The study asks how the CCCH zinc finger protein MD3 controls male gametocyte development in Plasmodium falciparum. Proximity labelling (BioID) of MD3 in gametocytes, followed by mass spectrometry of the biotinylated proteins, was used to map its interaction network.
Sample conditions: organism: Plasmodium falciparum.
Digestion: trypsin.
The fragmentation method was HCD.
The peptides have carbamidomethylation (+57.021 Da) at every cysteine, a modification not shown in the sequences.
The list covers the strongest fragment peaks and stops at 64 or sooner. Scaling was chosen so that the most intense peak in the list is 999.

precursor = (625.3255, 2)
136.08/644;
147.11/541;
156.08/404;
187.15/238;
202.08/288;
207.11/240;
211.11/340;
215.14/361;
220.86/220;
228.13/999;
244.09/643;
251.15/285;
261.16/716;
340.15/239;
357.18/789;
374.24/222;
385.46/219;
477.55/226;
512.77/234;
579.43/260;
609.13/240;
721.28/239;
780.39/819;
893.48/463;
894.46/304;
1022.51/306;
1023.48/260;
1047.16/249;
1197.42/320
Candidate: INEINEYLNK, 99%
Modifications: none
Elemental formula: C55H88N14O19
Explained intensity: 59%
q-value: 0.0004
Precursor neutral mass: 1248.636 Da
Stretches of unproven order: I1-N2, N5-Y7
Assignments: 136.08 [Imm-Y] | 147.11 [y1] | 211.11 [b2-NH3] | 228.13 [b2] | 244.09 [internal-NE] | 261.16 [y2] | 340.15 [b3-NH3] | 357.18 [b3] | 374.24 [y3] | 780.39 [y6] | 893.48 [y7] | 1022.51 [y8]